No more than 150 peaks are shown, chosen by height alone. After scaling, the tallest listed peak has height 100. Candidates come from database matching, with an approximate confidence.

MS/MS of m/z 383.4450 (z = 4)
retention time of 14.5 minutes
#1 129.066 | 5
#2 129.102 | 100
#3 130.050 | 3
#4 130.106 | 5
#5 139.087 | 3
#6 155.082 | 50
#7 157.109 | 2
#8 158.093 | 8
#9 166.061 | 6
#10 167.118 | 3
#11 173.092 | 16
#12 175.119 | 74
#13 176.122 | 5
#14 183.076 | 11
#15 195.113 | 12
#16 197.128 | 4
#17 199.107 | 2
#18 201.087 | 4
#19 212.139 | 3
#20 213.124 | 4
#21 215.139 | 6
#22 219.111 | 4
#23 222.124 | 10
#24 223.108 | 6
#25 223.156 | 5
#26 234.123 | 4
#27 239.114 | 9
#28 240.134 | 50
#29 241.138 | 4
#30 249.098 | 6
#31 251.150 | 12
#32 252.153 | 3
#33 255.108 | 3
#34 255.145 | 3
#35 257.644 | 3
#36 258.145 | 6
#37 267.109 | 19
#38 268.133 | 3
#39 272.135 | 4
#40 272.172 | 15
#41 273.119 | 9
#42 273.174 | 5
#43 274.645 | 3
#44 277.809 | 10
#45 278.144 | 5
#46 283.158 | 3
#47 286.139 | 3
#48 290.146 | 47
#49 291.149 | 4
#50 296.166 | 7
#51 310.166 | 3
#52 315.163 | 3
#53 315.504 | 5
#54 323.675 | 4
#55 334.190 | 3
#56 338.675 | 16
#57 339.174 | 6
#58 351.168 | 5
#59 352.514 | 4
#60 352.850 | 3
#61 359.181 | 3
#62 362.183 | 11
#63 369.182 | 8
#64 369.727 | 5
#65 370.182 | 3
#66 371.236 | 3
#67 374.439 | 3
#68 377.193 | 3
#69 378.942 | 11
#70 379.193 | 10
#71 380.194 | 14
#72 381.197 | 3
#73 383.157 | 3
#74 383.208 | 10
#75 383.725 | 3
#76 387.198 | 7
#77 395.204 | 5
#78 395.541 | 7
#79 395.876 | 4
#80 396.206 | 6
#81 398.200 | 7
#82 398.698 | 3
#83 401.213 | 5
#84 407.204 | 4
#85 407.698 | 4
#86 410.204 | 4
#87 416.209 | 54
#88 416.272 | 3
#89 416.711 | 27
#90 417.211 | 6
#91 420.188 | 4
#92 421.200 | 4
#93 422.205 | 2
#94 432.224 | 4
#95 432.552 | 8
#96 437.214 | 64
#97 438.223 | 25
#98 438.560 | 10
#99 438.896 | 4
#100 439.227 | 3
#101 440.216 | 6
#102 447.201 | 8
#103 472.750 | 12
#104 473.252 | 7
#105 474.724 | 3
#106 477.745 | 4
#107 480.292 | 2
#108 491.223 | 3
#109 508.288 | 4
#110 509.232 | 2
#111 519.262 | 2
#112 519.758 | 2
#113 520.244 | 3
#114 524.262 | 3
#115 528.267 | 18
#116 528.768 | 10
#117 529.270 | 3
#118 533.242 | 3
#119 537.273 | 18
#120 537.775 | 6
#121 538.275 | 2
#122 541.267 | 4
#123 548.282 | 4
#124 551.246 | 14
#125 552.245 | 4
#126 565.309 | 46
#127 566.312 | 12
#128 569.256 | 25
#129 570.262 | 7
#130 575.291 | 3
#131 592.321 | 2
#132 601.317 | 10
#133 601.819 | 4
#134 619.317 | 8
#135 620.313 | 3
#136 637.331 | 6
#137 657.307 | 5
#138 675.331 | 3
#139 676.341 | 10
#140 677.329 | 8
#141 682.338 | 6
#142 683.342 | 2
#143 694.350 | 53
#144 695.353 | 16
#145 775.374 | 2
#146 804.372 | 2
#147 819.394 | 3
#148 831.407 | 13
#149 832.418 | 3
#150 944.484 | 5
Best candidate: EAEKELHEKFDR, 0.99
Molecular formula: C66H103N19O23
Share of listed intensity explained: 64%
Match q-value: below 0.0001
From protein: Septin-6 (Septin6, Q9R1T4)
Protein's organism: Mus musculus
Precursor neutral mass: 1529.751 Da
Assignments:
157.109  y1-H2O
158.093  y1-NH3
173.092  a2
175.119  y1
176.122  y1 M+1
183.076  b2-H2O
201.087  b2
219.111  y3++
223.156  internal LH-CO
239.114  internal HE-CO
240.134  internal EK-H2O
241.138  internal EK-H2O M+1
249.098  internal HE-H2O
251.150  internal LH
252.153  internal LH M+1
258.145  internal EK
267.109  internal HE
272.135  y2-H2O
273.119  y2-NH3
274.645  y4-NH3++
277.809  y6+++
278.144  y6+++ M+1
283.158  y4++
290.146  y2
291.149  y2 M+1
315.504  y7+++
338.675  y5-H2O++
339.174  y5-H2O++ M+1
362.183  internal ELH-H2O
377.193  internal HEK-H2O
378.942  prec-H2O++++
379.193  prec-NH3++++
380.194  internal ELH
381.197  internal ELH M+1
395.204  internal HEK
401.213  y9+++
407.204  y6-H2O++
407.698  y6-NH3++
410.204  b7-H2O++
416.209  y6++
416.711  y6++ M+1
417.211  y6++ M+2
420.188  y3-NH3
437.214  y3
440.216  b4-H2O
472.750  y7++
473.252  y7++ M+1
474.724  b8-H2O++
508.288  internal KELH
509.232  internal ELHE
520.244  internal EKFD
528.267  y8-H2O++
528.768  y8-H2O++ M+1
529.270  y8-H2O++ M+2
537.273  y8++
537.775  y8++ M+1
538.275  y8++ M+2
548.282  y4-NH3
565.309  y4
566.312  y4 M+1
569.256  b5-H2O
570.262  b5-H2O M+1
592.321  y9-H2O++
601.317  y9++
601.819  y9++ M+1
676.341  y5-H2O
677.329  y5-NH3
682.338  b6-H2O
683.342  b6-H2O M+1
694.350  y5
695.353  y5 M+1
819.394  b7-H2O
831.407  y6
832.418  y6 M+1
944.484  y7

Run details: The sample was sourced from Mus musculus. Experimental condition: strain: C57; material: sensorimotor cortex homogenate; treatment: alpha-synuclein preformed fibrils; time: 3 months post-injection; extract: phosphopeptide enrichment (PolyMAC). Digestion was done with trypsin. MS2 spectra: HCD, acquired on Orbitrap Fusion Lumos.